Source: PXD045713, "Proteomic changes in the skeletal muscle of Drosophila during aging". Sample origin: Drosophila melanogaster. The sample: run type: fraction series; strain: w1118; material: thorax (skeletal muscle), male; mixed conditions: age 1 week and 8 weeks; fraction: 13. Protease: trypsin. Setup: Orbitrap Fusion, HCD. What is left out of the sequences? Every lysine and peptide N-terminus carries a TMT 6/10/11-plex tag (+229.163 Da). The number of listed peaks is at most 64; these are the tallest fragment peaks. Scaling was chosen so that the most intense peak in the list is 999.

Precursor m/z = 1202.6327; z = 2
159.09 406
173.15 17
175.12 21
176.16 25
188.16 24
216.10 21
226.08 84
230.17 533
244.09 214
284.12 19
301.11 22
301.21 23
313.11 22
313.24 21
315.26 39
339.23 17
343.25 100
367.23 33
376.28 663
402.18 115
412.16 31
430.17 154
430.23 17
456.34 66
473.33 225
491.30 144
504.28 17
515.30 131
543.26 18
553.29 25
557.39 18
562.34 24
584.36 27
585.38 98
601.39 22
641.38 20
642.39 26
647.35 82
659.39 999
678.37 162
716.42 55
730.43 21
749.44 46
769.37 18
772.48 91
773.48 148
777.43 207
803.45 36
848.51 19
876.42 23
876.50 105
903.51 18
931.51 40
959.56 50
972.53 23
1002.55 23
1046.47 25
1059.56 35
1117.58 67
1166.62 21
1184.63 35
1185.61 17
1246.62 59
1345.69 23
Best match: LIEMSQADEVSGGQEQPK
Confidence: 90%
Modified residues: only the fixed ones; Molecular formula: C96[13C]8H172N24[15N]2O36S; Calculated mass: 2403.2357 Da; Precursor mass error: +6.3 ppm; Intensity explained: 37%; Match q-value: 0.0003; Order not shown by the fragments: G12-Q14
Ions assigned:
tag ion 230.17
a1 315.26
b1 343.25
y1 376.28
b2 456.34
y2 473.33
a3 557.39
y3-NH3 584.36
b3 585.38
y3 601.39
b4 716.42
y4 730.43
b5 803.45
a6 903.51
b6 931.51
y7 972.53
b7 1002.55
y8 1059.56
b8 1117.58
b9 1246.62
b10 1345.69